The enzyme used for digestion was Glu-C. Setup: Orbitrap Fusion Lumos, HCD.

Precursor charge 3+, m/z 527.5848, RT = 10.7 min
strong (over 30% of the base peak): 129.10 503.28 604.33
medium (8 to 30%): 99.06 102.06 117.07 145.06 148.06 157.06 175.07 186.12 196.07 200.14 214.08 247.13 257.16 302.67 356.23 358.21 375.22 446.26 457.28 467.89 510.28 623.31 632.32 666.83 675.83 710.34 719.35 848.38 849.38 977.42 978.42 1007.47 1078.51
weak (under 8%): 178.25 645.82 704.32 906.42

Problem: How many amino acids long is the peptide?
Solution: The peptide has 17 residues.

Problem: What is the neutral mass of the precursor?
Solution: The neutral mass is 1579.733 Da, from (m/z − 1.00728) × 3.

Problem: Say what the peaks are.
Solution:
mz,ion
148.06,y1
247.13,y2
375.22,y3
446.26,y4
503.28,y5
604.33,y6
302.67,y6^2
145.06,b2
848.38,b10
977.42,b11
214.08,b3-H2O
117.07,a2
157.06,internal-SS-H2O
175.07,internal-SS
186.12,internal-GK
200.14,internal-KA
257.16,internal-GKA
356.23,internal-GAKV
358.21,internal-GKAT
102.06,immonium E

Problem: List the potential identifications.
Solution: GSSSGKATGDETGAKVE - 0.99